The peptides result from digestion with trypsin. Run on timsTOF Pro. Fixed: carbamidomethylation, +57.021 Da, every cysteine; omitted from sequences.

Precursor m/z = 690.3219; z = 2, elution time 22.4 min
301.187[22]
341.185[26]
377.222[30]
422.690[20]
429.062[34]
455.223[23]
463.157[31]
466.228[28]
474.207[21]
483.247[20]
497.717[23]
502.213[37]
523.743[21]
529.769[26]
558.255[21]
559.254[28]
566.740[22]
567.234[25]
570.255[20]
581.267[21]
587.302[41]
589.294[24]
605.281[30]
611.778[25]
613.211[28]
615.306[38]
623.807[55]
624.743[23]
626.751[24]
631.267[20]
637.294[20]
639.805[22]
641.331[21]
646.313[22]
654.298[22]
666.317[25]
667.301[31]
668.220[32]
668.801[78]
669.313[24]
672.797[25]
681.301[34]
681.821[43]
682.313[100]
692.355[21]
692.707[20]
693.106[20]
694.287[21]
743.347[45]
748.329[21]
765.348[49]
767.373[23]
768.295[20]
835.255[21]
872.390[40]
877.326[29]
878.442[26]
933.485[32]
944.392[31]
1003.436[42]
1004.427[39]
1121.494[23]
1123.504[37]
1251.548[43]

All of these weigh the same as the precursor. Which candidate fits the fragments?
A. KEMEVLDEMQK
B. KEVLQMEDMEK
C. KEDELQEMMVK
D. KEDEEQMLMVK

Option C. Matched b and y ions: 1 for A, 1 for B, 10 for C and 6 for D.

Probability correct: 99%
Ion assignments: 377.222 -> y3 | 502.213 -> b4 | 587.302 -> a5 | 615.306 -> b5 | 637.294 -> y5 | 681.821 -> prec-NH3²⁺ | 743.347 -> b6 | 748.329 -> y6-NH3 | 765.348 -> y6 | 872.390 -> b7 | 878.442 -> y7 | 1003.436 -> b8 | 1251.548 -> y10